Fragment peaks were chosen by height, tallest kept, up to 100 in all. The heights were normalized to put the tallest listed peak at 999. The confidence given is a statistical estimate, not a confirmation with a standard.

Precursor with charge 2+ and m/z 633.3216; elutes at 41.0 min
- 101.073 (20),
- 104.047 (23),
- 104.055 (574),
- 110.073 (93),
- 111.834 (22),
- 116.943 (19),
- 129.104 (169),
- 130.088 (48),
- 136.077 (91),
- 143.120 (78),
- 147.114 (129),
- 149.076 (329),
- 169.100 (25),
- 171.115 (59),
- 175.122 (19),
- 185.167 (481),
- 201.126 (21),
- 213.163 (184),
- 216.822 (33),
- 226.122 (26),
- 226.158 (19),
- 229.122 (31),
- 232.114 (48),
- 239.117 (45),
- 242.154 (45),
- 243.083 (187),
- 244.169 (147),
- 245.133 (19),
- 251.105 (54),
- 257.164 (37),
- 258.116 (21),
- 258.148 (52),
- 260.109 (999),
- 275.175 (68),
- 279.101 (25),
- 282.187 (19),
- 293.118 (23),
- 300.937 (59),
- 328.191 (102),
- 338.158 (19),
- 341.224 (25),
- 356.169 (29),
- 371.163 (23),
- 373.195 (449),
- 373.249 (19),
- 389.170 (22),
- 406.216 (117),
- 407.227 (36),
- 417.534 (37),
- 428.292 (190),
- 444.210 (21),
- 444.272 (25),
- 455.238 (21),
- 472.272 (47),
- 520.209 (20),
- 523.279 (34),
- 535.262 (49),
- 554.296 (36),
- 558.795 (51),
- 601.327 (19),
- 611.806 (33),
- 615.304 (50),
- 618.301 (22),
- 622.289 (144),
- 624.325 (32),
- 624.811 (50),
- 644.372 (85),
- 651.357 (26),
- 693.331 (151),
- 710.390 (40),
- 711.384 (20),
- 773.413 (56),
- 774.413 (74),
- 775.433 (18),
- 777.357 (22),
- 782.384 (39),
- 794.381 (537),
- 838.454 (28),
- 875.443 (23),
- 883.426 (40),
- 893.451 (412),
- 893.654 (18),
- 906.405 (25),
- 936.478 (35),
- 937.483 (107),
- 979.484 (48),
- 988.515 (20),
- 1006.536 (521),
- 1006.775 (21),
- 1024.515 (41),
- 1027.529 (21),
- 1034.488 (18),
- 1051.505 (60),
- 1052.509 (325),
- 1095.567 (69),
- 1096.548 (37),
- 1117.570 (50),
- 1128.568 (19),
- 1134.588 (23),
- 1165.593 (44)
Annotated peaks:
147.114  y1
275.175  y2
406.216  y3
535.262  y4
622.289  y5
693.331  y6
794.381  y7
893.451  y8
1006.536  y9
1134.588  y10
260.109  b2
373.195  b3
129.104  y1-H2O
130.088  y1-NH3
257.164  y2-H2O
258.148  y2-NH3
777.357  y7-NH3
875.443  y8-H2O
1117.570  y10-NH3
558.795  y10-H2O^2
243.083  b2-NH3
356.169  b3-NH3
455.238  b4-NH3
232.114  a2
624.811  prec-NH3^2
201.126  int(VT)
242.154  int(QL)
341.224  int(QLV)
389.170  int(TASE)
101.073  imm(Q)
104.055  imm(M)
Peptide candidates:
1. MQLVTASEMQK: confident
Modifications: none | Formula: C52H92N14O18S2 | Theoretical neutral mass: 1264.6155 Da | Precursor error: +10.3 ppm | Cleavages seen: 10 of 10 | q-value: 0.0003 | Neutral mass: 1264.629 Da | Stretches of unproven order: none
Probably co-isolated: VLDYESEPAIK, 2+, precursor 632.34. Ions: b2 213.163, b3 328.191, y4 428.292, y6 644.372, y7 773.413, y8 936.478, y9 1051.505

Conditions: The peptides come from proteins digested with trypsin. Note that the data were acquired on Q Exactive HF-X with HCD fragmentation.